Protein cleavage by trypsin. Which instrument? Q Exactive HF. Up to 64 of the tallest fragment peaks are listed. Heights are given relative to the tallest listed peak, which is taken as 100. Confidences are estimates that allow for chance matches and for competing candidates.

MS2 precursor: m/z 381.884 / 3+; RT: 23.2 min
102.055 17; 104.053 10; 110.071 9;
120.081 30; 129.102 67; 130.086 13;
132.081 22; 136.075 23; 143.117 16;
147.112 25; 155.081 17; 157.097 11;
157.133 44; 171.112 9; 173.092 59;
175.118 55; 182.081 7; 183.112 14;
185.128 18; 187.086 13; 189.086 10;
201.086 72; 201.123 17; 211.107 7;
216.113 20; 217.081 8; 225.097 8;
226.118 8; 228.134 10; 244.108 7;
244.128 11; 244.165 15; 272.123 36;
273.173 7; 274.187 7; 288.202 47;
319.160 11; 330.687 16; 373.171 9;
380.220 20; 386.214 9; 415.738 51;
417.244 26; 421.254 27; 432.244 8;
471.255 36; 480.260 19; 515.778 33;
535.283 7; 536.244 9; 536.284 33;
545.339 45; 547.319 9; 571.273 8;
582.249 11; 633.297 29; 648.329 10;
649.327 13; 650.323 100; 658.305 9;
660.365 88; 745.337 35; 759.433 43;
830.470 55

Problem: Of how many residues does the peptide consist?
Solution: 10 residues in total.

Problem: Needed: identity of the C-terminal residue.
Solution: That is arginine (R).

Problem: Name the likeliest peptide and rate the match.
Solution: LAEAVDKELR
Chance of being right: 0.99
Other candidates: none

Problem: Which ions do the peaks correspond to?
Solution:
mz,ion
175.118,y(1)+
288.202,y(2)+
417.244,y(3)+
545.339,y(4)+
273.173,y(4)++
660.365,y(5)+
330.687,y(5)++
759.433,y(6)+
380.220,y(6)++
830.470,y(7)+
415.738,y(7)++
480.260,y(8)++
515.778,y(9)++
185.128,b(2)+
471.255,y(8)-H2O++
157.133,a(2)+
272.123,internal AEA
373.171,internal DKE
102.055,imm E

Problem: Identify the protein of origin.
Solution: Succinate-semialdehyde dehydrogenase (LOC116301406, A0A6P8IHX6, Actinia tenebrosa), residues 320 to 329.

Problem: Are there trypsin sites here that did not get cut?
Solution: Cleavage was missed after K7, for a total of 1.